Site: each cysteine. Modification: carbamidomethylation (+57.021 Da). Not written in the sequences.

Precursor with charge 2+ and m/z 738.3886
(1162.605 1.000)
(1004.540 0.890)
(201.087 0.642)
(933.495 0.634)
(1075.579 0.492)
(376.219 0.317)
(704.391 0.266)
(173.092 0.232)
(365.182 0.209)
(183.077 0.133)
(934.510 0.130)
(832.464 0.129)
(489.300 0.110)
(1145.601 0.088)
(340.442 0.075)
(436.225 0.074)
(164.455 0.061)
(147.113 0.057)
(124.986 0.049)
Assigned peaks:
147.113 → y1
376.219 → y4
489.300 → y5
704.391 → y7
832.464 → y8
933.495 → y9
1004.540 → y10
1075.579 → y11
1162.605 → y12
201.087 → b2
1145.601 → y12-NH3
183.077 → b2-H2O
173.092 → a2
Proposed peptide: EALSAATQNTLSAAK [0.99]
Molecular formula: C61H106N18O24
Calculated mass: 1474.7627 Da
Backbone bonds with an ion: 10 of 14
Source protein: Electron transfer flavoprotein subunit alpha (LOC113501681, A0A7E5WDD3)
Species: Trichoplusia ni
Peptide ends: one end was not made by the enzyme

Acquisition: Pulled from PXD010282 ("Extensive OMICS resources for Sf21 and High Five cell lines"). Organisms in this study: Spodoptera frugiperda and Trichoplusia ni. Recorded for this sample: strain: High Five; material: cells; extract: tryptic peptides, high pH reversed-phase prefractionated; method: MaxQuant Andromeda peak list, HCD FTMS. Proteins were subjected to digestion with trypsin. Note that fragments of known charge are reported as if singly charged.